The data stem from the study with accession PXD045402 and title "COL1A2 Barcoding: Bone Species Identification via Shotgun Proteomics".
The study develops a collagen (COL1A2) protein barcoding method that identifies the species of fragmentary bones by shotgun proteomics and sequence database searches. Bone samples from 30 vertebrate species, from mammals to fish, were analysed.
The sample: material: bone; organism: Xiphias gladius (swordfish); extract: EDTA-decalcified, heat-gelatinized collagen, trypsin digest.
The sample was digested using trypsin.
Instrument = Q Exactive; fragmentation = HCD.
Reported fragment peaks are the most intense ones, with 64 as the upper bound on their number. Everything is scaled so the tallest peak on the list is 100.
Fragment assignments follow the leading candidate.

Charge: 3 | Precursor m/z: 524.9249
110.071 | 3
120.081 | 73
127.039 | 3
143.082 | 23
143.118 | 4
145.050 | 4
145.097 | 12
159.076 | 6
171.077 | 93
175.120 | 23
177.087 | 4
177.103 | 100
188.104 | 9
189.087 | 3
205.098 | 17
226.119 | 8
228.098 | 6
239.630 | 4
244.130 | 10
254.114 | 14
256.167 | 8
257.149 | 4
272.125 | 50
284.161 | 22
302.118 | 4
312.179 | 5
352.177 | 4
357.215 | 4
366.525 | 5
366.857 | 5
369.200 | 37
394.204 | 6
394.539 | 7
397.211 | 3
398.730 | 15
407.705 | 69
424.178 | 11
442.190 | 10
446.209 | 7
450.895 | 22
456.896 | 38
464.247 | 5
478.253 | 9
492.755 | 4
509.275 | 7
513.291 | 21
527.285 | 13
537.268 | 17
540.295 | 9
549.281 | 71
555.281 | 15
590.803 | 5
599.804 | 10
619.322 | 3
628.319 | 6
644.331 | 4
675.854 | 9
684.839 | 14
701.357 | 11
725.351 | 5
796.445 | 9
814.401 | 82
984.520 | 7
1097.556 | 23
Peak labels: 177.103 is a2 | 171.077 is int. P(+15.99)G | 814.401 is y7 | 120.081 is F immonium | 549.281 is y10²⁺ | 407.705 is y7²⁺ | 272.125 is int. P(+15.99)GT | 456.896 is y13³⁺ | 369.200 is y3 | 1097.556 is y10 | 143.082 is int. P(+15.99)G-CO | 175.120 is y1 | 284.161 is int. P(+15.99)GL | 205.098 is b2 | 555.281 is int. P(+15.99)GTP(+15.99)GL | 254.114 is int. P(+15.99)GT-H2O | 684.839 is y13²⁺ | 701.357 is y6 | 599.804 is y11²⁺ | 446.209 is int. P(+15.99)GM(+15.99)K | 159.076 is int. GT | 628.319 is y12²⁺ | 464.247 is y8²⁺ | 590.803 is y11-H2O²⁺ | 312.179 is y2 | 644.331 is y5 | 492.755 is y9²⁺ | 352.177 is y3-NH3 | 397.211 is int. P(+15.99)GLP(+15.99) | 110.071 is H immonium
Ranked matches: {"GFP(+15.99)GTP(+15.99)GLP(+15.99)GM(+15.99)KGHR": "75%", "something unlisted": "25%"}